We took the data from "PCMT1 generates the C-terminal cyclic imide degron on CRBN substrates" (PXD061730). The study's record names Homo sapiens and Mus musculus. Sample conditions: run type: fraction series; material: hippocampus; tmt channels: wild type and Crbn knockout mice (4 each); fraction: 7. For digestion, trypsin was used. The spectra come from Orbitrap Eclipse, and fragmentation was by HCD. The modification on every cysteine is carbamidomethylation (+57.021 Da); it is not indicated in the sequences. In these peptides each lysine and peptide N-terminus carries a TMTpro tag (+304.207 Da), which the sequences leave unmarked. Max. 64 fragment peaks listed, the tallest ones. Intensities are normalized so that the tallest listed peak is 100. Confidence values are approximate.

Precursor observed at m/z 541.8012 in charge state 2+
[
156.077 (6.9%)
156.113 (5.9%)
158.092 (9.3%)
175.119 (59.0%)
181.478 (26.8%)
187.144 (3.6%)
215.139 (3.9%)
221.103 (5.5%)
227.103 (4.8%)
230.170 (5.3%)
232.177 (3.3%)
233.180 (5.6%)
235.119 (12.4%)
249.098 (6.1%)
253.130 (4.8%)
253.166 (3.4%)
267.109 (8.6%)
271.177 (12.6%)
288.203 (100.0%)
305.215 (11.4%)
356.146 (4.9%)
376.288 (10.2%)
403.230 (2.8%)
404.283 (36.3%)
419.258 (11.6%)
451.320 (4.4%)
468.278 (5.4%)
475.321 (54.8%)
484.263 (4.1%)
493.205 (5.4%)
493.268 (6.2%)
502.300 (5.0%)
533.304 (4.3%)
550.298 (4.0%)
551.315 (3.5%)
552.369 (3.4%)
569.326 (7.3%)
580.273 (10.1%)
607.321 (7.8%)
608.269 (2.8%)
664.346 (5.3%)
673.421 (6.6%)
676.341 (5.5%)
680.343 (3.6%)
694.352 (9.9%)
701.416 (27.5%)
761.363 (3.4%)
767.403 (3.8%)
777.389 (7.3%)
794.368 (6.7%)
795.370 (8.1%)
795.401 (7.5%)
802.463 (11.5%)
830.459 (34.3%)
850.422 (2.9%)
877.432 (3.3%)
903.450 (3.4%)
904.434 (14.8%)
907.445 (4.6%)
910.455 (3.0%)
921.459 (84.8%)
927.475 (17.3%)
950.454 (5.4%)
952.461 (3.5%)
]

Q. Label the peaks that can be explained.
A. 175.119 -> y1, 288.203 -> y2, 533.304 -> y5, 664.346 -> y6, 419.258 -> b1, 550.298 -> b2, 607.321 -> b3, 694.352 -> b4, 795.401 -> b5, 158.092 -> y1-NH3, 271.177 -> y2-NH3, 676.341 -> b4-H2O, 777.389 -> b5-H2O, 767.403 -> a5, 305.215 -> cleaved tag

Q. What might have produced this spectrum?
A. {"NMGSTIR": "99%"}

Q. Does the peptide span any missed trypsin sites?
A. No, none.

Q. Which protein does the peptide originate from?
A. DENN domain-containing protein 5A (Dennd5a, Q6PAL8, Mus musculus), residues 725 to 731.